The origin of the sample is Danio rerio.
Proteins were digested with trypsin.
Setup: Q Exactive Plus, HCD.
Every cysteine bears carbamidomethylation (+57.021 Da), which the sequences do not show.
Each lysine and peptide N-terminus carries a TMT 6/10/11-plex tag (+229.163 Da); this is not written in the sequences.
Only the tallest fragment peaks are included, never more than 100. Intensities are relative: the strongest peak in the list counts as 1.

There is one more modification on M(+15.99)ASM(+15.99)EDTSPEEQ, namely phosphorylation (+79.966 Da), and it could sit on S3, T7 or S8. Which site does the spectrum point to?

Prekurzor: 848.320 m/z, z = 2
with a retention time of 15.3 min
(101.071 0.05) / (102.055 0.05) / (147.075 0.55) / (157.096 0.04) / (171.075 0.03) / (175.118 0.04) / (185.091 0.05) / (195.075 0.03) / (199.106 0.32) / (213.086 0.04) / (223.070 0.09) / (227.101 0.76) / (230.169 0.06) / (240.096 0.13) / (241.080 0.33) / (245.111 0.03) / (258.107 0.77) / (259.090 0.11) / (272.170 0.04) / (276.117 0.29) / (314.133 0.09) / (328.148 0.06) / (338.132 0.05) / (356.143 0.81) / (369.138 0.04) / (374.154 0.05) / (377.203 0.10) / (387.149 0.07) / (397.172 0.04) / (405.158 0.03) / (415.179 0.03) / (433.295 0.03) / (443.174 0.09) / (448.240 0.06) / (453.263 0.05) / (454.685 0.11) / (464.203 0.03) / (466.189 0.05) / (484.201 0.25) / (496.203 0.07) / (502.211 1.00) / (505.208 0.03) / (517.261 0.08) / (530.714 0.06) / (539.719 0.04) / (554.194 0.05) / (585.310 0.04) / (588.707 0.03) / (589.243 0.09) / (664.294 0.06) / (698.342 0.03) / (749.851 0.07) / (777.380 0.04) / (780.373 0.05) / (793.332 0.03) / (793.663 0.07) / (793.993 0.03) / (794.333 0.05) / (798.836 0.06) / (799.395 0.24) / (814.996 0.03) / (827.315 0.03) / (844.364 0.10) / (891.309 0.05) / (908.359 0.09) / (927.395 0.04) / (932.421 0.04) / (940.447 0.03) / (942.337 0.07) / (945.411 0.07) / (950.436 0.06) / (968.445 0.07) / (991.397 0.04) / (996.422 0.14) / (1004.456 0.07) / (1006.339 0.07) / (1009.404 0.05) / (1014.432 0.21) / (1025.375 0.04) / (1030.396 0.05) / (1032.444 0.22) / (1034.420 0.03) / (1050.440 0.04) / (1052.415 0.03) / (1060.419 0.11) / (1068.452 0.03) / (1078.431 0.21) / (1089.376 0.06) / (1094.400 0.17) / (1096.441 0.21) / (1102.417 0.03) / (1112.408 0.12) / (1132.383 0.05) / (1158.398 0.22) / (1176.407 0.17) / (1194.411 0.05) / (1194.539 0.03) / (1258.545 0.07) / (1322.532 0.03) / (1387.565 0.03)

Localized to S3: M(+15.99)AS(+79.97)M(+15.99)EDTSPEEQ. With the modification on S3 there is a fit to b5+ at 891.309 and b6+ at 1006.339; with it on T7 there is not. There is a fit between y5+ at 589.243, b5+ at 891.309 and b6+ at 1006.339 and S3, and none between y5+ at 589.243, b5+ at 891.309 and b6+ at 1006.339 and S8.

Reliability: 99%
Peak assignments:
- 502.211: y4+
- 356.143: int. PEE
- 258.107: y2-H2O+
- 147.075: y1+
- 276.117: y2+
- 484.201: y4-H2O+
- 1096.441: b8-H3PO4+
- 1176.407: b8-H2O+
- 259.090: y2-NH3+
- 377.203: b1+
- 908.359: b6-H3PO4+
- 589.243: y5+
- 314.133: int. SPE
- 443.174: int. SPEE
- 517.261: b3-H3PO4+
- 387.149: y3-H2O+
- 942.337: b6-CH4SO+
- 1006.339: b6+
- 230.169: tag ion
- 448.240: b2+
- 664.294: b4-H3PO4+
- 1089.376: b7-H2O+
- 102.055: immonium E
- 1009.404: b7-H3PO4+
- 338.132: int. PEE-H2O
- 101.071: immonium Q
- 1194.411: b8+
- 891.309: b5+
- 1322.532: b10-H3PO4+
- 415.179: int. TSPE
- 405.158: y3+
- 793.332: b5-H3PO4+
- 827.315: b5-CH4SO+